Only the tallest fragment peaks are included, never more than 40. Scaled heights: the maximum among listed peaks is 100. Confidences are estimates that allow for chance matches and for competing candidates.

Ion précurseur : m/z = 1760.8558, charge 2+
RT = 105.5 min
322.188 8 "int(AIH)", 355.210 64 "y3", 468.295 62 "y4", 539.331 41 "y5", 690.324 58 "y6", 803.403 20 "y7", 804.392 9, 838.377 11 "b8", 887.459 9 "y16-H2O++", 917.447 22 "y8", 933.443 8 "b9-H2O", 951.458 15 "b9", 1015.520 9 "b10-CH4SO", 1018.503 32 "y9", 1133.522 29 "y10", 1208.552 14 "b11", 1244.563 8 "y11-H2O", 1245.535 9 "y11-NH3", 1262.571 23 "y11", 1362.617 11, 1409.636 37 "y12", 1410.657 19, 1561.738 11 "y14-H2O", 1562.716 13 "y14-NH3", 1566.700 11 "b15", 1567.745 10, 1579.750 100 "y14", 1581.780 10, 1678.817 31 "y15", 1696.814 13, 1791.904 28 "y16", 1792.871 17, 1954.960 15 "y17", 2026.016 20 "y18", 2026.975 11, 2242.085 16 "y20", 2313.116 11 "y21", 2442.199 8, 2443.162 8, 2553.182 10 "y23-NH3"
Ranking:
1) FQSSAVM(+15.99)ALQEASEAYLVGLFEDTNLC(+47.98)AIHAK 0.90
Formula: C153H238N38O53S2; Calculated monoisotopic mass: 3519.6538 Da; Intensity explained: 87%; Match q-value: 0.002; Protein match: Histone H3.2 (H3C15, Q71DI3); Neutral mass: 3519.697 Da

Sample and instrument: Sample source (organism): Homo sapiens. Peptides were generated by digestion with trypsin. Acquisition: HCD on Q Exactive HF.